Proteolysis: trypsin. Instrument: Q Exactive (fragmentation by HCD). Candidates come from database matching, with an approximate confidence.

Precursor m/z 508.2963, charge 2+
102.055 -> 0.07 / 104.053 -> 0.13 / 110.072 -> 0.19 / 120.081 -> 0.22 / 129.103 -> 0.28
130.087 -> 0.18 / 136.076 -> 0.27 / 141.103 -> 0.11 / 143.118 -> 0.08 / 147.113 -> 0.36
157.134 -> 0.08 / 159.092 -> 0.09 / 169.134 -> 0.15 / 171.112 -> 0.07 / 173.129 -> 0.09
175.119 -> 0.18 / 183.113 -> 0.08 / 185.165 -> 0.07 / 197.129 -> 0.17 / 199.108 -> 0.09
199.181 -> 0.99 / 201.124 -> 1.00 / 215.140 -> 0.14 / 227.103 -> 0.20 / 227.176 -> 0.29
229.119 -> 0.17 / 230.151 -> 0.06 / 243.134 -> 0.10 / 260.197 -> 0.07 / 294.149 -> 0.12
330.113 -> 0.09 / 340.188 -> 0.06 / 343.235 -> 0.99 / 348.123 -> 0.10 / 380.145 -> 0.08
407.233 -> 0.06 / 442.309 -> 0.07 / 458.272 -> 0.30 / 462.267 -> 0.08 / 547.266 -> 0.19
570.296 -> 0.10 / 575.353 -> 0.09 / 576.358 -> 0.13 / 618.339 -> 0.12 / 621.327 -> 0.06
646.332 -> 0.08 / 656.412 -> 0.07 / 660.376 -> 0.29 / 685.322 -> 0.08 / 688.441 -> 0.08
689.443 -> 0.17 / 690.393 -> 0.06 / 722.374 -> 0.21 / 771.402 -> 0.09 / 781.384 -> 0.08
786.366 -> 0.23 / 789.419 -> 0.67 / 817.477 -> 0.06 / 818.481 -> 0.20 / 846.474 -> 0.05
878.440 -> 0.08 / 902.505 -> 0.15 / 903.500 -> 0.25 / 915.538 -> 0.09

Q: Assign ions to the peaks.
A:
mz,ion
147.113,y1
343.235,y3
660.376,y6
789.419,y7
902.505,y8
227.176,b2
129.103,y1-H2O
130.087,y1-NH3
771.402,y7-H2O
199.181,a2
330.113,int ESM-H2O
348.123,int ESM
102.055,imm E
104.053,imm M

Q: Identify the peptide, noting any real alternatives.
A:
- LLESMVPVK (99%)
Likely interfering peptide: VPEIISSIR [z=2] - y1 175.119, b2 197.129, y4 462.267, y5 575.353, y6 688.441, y7 817.477